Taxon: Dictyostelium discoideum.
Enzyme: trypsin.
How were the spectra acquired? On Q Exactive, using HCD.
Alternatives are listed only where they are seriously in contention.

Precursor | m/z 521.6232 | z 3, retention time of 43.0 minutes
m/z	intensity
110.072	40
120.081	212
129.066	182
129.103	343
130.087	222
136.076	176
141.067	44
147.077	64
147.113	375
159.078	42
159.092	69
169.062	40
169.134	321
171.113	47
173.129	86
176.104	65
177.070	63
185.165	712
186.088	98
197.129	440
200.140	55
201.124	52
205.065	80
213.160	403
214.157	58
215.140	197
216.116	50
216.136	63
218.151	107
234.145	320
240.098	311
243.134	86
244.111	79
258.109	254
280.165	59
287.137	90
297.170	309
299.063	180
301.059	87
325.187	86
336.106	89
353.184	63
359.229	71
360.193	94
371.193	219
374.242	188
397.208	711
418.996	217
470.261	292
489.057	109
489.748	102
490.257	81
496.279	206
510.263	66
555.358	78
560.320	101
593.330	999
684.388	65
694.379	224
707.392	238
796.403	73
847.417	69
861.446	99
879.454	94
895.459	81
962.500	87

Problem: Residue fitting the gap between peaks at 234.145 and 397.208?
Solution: The peaks are 163.063 apart, matching tyrosine (Y) with residue mass 163.063.

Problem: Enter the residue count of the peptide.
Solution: A total of 14 residues.

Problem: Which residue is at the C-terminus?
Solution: The residue is lysine (K).

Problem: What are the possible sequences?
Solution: VLEQLTGQTPVYSK (prob. 99%)

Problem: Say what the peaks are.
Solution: 129.103 -> y1-H2O | 130.087 -> y1-NH3 | 136.076 -> Y immonium | 141.067 -> internal TG-H2O | 147.113 -> y1 | 159.078 -> internal TG | 169.134 -> internal PV-CO | 185.165 -> a2 | 186.088 -> internal GQ | 197.129 -> internal PV | 213.160 -> b2 | 215.140 -> internal LT | 216.136 -> y2-H2O | 234.145 -> y2 | 240.098 -> internal EQ-H2O | 243.134 -> internal LE | 258.109 -> internal EQ | 287.137 -> internal TGQ | 297.170 -> y5 2+ | 353.184 -> internal LEQ-H2O | 360.193 -> internal PVY | 371.193 -> internal LEQ | 397.208 -> y3 | 470.261 -> b4 | 496.279 -> y4 | 593.330 -> y5 | 684.388 -> b6 | 694.379 -> y6 | 861.446 -> y8-H2O | 879.454 -> y8 | 962.500 -> y9-H2O